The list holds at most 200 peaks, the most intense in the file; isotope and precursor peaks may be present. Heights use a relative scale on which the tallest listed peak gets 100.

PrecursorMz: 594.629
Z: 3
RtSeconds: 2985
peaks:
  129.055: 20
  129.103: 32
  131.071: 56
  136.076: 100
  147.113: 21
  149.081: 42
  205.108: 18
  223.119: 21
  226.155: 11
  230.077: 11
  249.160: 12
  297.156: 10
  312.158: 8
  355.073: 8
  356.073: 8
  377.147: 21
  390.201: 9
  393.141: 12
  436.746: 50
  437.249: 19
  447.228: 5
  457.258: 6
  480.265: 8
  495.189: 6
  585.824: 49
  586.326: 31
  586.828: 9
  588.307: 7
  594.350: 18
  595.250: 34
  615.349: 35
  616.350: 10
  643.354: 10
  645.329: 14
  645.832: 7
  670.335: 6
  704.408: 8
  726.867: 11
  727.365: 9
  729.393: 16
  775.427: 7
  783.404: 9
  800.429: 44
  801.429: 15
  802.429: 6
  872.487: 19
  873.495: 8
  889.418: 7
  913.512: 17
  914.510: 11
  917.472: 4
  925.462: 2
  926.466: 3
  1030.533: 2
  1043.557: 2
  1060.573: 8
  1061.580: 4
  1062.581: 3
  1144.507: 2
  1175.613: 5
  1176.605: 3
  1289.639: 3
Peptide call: ESLYNDFIANPKNEK - almost certain, 99%
Share of listed intensity explained: 46% | Bond coverage: 11 of 14 | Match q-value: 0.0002 | Protein: TMEM205-like domain-containing protein (PF3D7_1237700, Q8I546) | Taxon: Plasmodium falciparum | Neutral mass: 1780.865 Da
Peak identities: 129.103 y1-H2O, 136.076 Imm-Y, 147.113 y1, 312.158 b3-H2O, 377.147 internal-NDF, 390.201 y3, 393.141 internal-YND, 447.228 internal-DFIA, 457.258 y8^2, 588.307 y10^2, 615.349 y5, 616.350 y5+i, 645.329 y11^2, 645.832 y11^2+i, 726.867 y12^2, 727.365 y12^2+i, 729.393 y6, 783.404 y13^2, 800.429 y7, 801.429 y7+i, 802.429 y7+2i, 913.512 y8, 914.510 y8+i, 1043.557 y9-NH3, 1060.573 y9, 1061.580 y9+i, 1062.581 y9+2i, 1175.613 y10, 1289.639 y11

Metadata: Sample organism: Plasmodium falciparum 3D7. Experimental condition: strain: 3D7. Protease: trypsin. Fragmentation was carried out by HCD, with Q Exactive HF-X as the instrument.